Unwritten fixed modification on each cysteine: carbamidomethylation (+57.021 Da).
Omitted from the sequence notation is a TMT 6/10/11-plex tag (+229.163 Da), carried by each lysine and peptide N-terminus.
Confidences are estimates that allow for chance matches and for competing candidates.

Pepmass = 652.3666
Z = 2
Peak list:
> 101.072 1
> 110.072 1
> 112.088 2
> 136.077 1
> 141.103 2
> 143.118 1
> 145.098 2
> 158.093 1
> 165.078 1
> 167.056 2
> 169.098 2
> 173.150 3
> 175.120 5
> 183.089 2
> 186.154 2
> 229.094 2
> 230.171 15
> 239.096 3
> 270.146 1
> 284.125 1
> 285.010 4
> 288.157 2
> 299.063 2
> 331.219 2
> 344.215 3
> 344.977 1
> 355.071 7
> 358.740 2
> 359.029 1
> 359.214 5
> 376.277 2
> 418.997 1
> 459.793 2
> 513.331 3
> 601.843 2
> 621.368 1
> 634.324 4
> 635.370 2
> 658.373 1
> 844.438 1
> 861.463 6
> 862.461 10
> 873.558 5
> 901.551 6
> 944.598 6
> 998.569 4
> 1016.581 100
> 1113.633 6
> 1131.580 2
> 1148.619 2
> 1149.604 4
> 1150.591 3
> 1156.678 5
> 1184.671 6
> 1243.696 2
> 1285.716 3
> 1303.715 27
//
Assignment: EKGQDPAT, 0.95
Modifications: only the fixed ones | Chemical formula: C50[13C]8H96N12[15N]2O19 | Calculated monoisotopic mass: 1302.7185 Da | Error: +0.1 ppm | Explained intensity: 55% | Taxon: Cupriavidus necator | Precursor neutral mass: 1302.719 Da | Specificity: one end was not made by the enzyme
Identified fragments:
m/z 1016.581: b5
m/z 230.171: whole tag
m/z 901.551: b4
m/z 1184.671: b7
m/z 1113.633: b6
m/z 873.558: a4
m/z 359.214: b1
m/z 1156.678: a7
m/z 998.569: b5-18
m/z 331.219: a1
m/z 169.098: internal PA
m/z 288.157: y3
m/z 141.103: internal PA-28
m/z 101.072: immonium Q
m/z 270.146: y3-18
m/z 658.373: internal KGQD
m/z 284.125: internal DPA

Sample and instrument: The sample under study is from Cupriavidus necator H16. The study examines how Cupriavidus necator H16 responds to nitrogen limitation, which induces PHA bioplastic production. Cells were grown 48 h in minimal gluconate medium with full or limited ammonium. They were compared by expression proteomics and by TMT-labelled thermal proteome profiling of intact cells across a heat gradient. Sample details: strain: H16; material: cells. Digestion was done with trypsin. Measurements were performed with Q Exactive as the instrument. These are deconvoluted peaks, so an ion of higher charge, the precursor included, can appear at its 1+ m/z.